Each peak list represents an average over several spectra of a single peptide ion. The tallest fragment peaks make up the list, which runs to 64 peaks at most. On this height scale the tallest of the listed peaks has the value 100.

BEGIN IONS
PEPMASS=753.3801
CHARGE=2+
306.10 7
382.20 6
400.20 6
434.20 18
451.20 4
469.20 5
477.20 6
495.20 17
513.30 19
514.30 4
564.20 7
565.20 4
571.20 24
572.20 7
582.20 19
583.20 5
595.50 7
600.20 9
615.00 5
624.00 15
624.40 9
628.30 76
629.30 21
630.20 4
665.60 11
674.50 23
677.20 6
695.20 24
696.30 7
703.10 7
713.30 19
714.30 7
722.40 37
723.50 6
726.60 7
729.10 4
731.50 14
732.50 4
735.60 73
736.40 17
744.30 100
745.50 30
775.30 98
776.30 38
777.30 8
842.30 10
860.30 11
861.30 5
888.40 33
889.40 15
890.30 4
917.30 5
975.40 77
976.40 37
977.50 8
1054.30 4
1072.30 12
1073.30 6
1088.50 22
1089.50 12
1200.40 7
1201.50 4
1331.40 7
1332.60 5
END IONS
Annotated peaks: 744.30 -> parent-H2O++, 775.30 -> y6, 975.40 -> y8, 628.30 -> y5, 776.30 -> y6 isotope, 976.40 -> y8 isotope, 888.40 -> y7, 571.20 -> y4, 674.50 -> y12++, 1088.50 -> y9, 629.30 -> y5 isotope, 713.30 -> b8-H2O, 513.30 -> b6-H2O, 434.20 -> y3, 889.40 -> y7 isotope, 624.00 -> y11++, 1089.50 -> y9 isotope, 860.30 -> b9-H2O, 600.20 -> b7-H2O, 306.10 -> y2, 714.30 -> b8-H2O isotope, 572.20 -> y4 isotope, 1200.40 -> b12, 595.50 -> y10++, 400.20 -> b5-H2O, 861.30 -> b9-H2O isotope, 514.30 -> b6-H2O isotope, 1201.50 -> b12 isotope
Top candidate: TGTGTLSIFGHQMR
Confidence in the match: 0.99
Lower-ranked matches: n/a
Elemental formula: C64H104N20O20S
Protein match: Thymidylate synthase (thyA, P0A884)
Protein positions: 22-35
Taxon: Escherichia coli

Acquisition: The analysed material came from Escherichia coli. Fragmentation | CID. Expect fragment mass errors of up to 0.5 m/z.